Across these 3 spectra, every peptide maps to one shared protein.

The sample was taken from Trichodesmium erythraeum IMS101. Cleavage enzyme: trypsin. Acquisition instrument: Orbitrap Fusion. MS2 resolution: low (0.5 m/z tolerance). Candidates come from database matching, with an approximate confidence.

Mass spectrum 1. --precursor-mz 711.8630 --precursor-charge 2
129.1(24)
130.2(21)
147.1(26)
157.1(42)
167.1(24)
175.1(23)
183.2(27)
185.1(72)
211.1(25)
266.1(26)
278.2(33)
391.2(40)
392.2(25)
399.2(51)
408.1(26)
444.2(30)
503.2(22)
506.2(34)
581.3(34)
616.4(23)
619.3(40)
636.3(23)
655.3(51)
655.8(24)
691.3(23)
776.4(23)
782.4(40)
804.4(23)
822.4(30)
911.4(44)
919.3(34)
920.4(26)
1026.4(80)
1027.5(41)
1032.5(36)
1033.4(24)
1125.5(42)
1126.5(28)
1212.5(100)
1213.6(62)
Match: IPSVDEYLDIMK
Reliability: very high
Identified fragments: y1+ (147.1), y2+ (278.2), y3+ (391.2), y4+ (506.2), y5+ (619.3), y6+ (782.4), y7+ (911.4), y8+ (1026.4), y9+ (1125.5), y10+ (1212.5), y11++ (655.3), b2+ (211.1), b7+ (804.4), b9+ (1032.5), y1-H2O+ (129.1), a2+ (183.2), a7+ (776.4), y8+ 13C (1027.5), b9+ 13C (1033.4), y9+ 13C (1126.5), y10+ 13C (1213.6)

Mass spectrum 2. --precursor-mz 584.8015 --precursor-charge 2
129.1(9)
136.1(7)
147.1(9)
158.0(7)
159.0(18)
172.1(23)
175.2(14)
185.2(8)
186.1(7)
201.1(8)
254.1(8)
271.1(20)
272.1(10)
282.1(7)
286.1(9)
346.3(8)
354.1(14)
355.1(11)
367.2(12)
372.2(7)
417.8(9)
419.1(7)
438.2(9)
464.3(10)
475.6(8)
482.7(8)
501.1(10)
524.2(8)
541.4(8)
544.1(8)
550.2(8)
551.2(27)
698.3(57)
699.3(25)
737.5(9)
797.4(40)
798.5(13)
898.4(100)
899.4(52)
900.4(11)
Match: NGVTVFSTSTR
Reliability: very high
Identified fragments: y1+ (175.2), y4+ (464.3), y5+ (551.2), y6+ (698.3), y7+ (797.4), y8+ (898.4), b2+ (172.1), b3+ (271.1), b4+ (372.2), y1-NH3+ (158.0), y3-NH3+ (346.3), b3-NH3+ (254.1), b4-H2O+ (354.1), y6+ 13C (699.3), y7+ 13C (798.5), y8+ 13C (899.4)

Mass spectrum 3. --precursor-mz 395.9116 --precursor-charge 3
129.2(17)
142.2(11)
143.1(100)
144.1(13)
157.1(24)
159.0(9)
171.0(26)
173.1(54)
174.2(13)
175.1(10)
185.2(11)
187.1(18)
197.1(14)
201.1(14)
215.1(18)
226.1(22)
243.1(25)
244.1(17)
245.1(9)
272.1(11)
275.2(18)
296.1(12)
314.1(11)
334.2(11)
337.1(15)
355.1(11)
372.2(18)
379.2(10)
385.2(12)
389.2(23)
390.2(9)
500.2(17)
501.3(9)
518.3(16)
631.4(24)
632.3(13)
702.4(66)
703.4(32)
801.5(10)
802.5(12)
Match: GLLTVALENKK
Reliability: very high
Identified fragments: y2+ (275.2), y3+ (389.2), y4+ (518.3), y5+ (631.4), y6+ (702.4), y7+ (801.5), b2+ (171.0), b4+ (385.2), b5++ (243.1), y3-NH3+ (372.2), y4-H2O+ (500.2), a2+ (143.1), y6+ 13C (703.4)

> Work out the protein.
Aconitate hydratase B (Tery_0664, Q118H1).

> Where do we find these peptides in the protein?
GLLTVALENKK (551-561), NGVTVFSTSTR (770-780), IPSVDEYLDIMK (809-820).

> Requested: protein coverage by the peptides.
The protein has 869 residues and they cover 34 of them (4%).